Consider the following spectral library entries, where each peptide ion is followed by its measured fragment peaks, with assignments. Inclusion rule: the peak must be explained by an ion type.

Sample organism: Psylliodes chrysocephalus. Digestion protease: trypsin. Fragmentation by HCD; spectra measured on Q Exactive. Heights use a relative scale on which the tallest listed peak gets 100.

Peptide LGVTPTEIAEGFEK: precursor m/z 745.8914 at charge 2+
```text
(120.0809 11) "Imm-F"
(129.1024 15) "y1-H2O"
(130.0865 8) "y1-NH3"
(147.1129 16) "y1"
(171.1126 22) "b2"
(173.1285 7) "int VT-CO"
(199.1078 9) "int TP"
(201.1235 24) "int VT"
(258.1442 24) "y2-H2O"
(270.1809 29) "b3"
(343.2335 7) "a4"
(353.2202 14) "b4-H2O"
(371.2289 32) "b4"
(480.2446 14) "y4"
(560.7802 42) "y10++"
(609.2880 10) "y5"
(611.3031 25) "y11++"
(680.3257 25) "y6"
(737.3709 7) "parent-NH3++"
(793.4094 14) "y7"
(922.4493 11) "y8"
(1023.4985 14) "y9"
(1120.5515 100) "y10"
(1221.5968 21) "y11"
```
ID confidence: 99%

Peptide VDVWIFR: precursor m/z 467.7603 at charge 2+
```text
(72.0814 100) "Imm-V"
(86.0969 74) "Imm-L/I"
(120.0810 34) "Imm-F"
(159.0914 13) "Imm-W"
(175.1188 21) "y1"
(187.1075 22) "a2"
(215.1025 39) "b2"
(258.1588 4) "int VW-CO"
(286.1525 6) "int VW"
(302.6639 4) "y4-NH3++"
(305.1597 6) "y2-NH3"
(314.1708 5) "b3"
(322.1880 13) "y2"
(435.2708 32) "y3"
(621.3506 45) "y4"
(720.4197 23) "y5"
(835.4458 13) "y6"
```
ID confidence: 99%

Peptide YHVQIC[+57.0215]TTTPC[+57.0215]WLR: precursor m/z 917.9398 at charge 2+
```text
(175.1186 12) "y1"
(228.1329 4) "int VQ"
(237.1356 4) "int HV"
(273.1342 14) "a2"
(288.2017 4) "y2"
(301.1288 100) "b2"
(400.1969 58) "b3"
(528.2560 21) "b4"
(613.3444 5) "a5"
(641.3408 15) "b5"
(714.3320 3) "y5-NH3"
(731.3636 18) "y5"
(832.4140 7) "y6"
(836.4077 14) "y13++"
(909.4318 7) "parent-NH3++"
(933.4615 8) "y7"
(1034.5083 12) "y8"
(1104.5032 3) "b9"
(1194.5385 42) "y9"
(1307.6248 25) "y10"
(1418.6578 6) "y11-NH3"
(1435.6830 39) "y11"
(1534.7521 41) "y12"
```
ID confidence: 99%

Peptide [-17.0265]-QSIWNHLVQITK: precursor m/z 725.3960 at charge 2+
```text
(110.0717 42) "Imm-H"
(129.1024 100) "y1-H2O"
(130.0864 38) "y1-NH3"
(147.1129 81) "y1"
(159.0916 82) "Imm-W"
(248.1608 87) "y2"
(588.3730 27) "y5"
(716.8843 34) "parent-NH3++"
(749.3358 37) "b6"
(838.5111 37) "y7"
(862.4212 38) "b7"
(961.4901 48) "b8"
(1089.5469 56) "b9"
```
ID confidence: 98%

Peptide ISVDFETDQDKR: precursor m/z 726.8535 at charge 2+
```text
(120.0810 13) "Imm-F"
(159.1130 18) "int SV-CO"
(173.1279 30) "a2"
(175.1188 52) "y1"
(183.1126 15) "b2-H2O"
(187.1079 16) "int SV"
(201.1234 73) "b2"
(215.1026 6) "int VD"
(263.1021 7) "int DF"
(282.1809 27) "b3-H2O"
(302.1341 24) "int SVD"
(303.2137 100) "y2"
(415.2184 26) "b4"
(519.7472 42) "y8++"
(546.3006 32) "y4"
(568.7482 11) "y9-NH3++"
(577.2588 48) "y9++"
(626.7920 53) "y10++"
(661.3218 36) "y5"
(670.3086 76) "y11++"
(717.8438 19) "parent-H2O++"
(762.3726 64) "y6"
(891.4183 70) "y7"
(1038.4901 70) "y8"
(1153.5117 97) "y9"
(1252.5852 24) "y10"
(1339.6138 22) "y11"
```
ID confidence: 99%

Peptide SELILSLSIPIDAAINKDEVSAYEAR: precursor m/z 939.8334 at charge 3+
```text
(199.1802 6) "int LI-CO"
(217.0818 35) "b2"
(227.1754 7) "int LI"
(246.1561 7) "y2"
(326.1710 7) "int PID"
(330.1656 77) "b3"
(415.2549 11) "a4"
(425.2388 6) "b4-H2O"
(443.2498 32) "b4"
(468.2451 6) "int PIDAA"
(556.3348 7) "b5"
(625.3554 15) "b6-H2O"
(643.3665 6) "b6"
(696.3310 7) "y6"
(768.8845 7) "y14++"
(922.9595 7) "y17-NH3++"
(924.4405 6) "y8"
(931.4689 100) "y17++"
(988.0103 23) "y18++"
(1031.5258 46) "y19++"
(1039.4656 8) "y9"
(1088.0695 21) "y20++"
(1131.5891 47) "y21++"
(1167.5690 5) "y10"
(1188.1335 34) "y22++"
(1244.6681 7) "y23++"
(1281.6068 15) "y11"
(1394.6871 8) "y12"
(1465.7262 8) "y13"
(1536.7640 7) "y14"
(1651.7976 5) "y15"
(1861.9374 25) "y17"
```
ID confidence: 99%